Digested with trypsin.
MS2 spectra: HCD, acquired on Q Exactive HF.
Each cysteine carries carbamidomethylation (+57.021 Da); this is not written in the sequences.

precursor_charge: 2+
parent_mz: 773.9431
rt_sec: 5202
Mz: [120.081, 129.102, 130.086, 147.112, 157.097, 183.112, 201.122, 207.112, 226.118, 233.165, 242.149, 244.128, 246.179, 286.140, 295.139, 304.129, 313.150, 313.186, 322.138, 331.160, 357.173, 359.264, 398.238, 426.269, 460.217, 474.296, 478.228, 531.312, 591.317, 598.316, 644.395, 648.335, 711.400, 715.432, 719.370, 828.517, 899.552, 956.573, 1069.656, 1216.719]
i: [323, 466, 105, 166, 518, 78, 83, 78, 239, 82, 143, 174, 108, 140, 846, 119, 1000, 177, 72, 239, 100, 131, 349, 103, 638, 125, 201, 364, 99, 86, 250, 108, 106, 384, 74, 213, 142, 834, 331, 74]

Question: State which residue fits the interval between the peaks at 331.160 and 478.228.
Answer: Difference 147.068, in line with phenylalanine (F) (residue mass 147.068).

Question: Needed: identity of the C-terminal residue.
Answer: Lysine [K].

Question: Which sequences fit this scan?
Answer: [Carbamyl]-LSSFIGAIAIGDLVK (prob. 0.90)

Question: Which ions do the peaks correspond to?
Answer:
313.150: b3-H2O
956.573: y10
460.217: b4-H2O
157.097: b1
129.102: a1
715.432: y7
531.312: y5
1069.656: y11
120.081: imm(F)
644.395: y6
226.118: b2-H2O
331.160: b3
828.517: y8
478.228: b4
313.186: internal GAIA
244.128: b2
147.112: y1
242.149: internal IGA
899.552: y9
286.140: internal IGD
359.264: y3
304.129: internal SSF-H2O
648.335: b6
246.179: y2
130.086: y1-NH3
357.173: internal AIGD
591.317: b5
719.370: b7
1216.719: y12
322.138: internal SSF

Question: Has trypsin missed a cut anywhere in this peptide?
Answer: Missed cleavages: none.